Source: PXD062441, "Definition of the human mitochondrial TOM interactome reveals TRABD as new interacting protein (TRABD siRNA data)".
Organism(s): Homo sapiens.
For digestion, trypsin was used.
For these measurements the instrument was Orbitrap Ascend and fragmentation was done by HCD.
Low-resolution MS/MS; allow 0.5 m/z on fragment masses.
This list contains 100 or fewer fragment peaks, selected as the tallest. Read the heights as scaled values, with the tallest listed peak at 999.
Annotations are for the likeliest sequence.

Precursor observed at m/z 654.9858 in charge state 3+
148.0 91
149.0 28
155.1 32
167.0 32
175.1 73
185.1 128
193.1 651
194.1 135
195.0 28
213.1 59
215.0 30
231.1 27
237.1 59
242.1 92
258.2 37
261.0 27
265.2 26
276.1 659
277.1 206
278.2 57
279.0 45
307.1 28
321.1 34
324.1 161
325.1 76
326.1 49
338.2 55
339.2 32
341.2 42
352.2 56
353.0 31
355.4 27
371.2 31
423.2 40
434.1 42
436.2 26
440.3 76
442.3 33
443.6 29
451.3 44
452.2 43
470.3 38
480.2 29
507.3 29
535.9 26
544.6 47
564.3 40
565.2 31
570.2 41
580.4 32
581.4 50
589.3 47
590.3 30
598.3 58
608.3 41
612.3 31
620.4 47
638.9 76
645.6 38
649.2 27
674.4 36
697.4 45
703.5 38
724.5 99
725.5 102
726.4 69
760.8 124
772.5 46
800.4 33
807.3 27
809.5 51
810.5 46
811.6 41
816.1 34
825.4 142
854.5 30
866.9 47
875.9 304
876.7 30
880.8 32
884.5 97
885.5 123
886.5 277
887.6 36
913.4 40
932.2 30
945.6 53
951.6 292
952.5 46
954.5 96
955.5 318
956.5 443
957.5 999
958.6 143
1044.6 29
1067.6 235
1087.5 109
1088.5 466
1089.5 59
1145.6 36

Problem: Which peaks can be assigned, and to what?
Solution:
m/z 185.1: y1 +R[Label:13C(6)15N(4)]
m/z 440.3: y4 +AIA
m/z 612.3: y6 +GD
m/z 725.5: y7 +I
m/z 951.6: y9 +PE
m/z 1088.5: y10 +H
m/z 1145.6: y11 +G
m/z 760.8: y14²⁺ +DEM
m/z 825.4: y15²⁺ +E
m/z 875.9: y16²⁺ +T
m/z 213.1: b2 +VL
m/z 952.5: y9 M+1
m/z 1089.5: y10 M+1

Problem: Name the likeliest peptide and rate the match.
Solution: VLTEDEMGHPEIGDAIAR[Label:13C(6)15N(4)], probability 0.99

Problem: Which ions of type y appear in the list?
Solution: y1, y4, y6, y7, y9, y10, y11, y14, y15 and y16.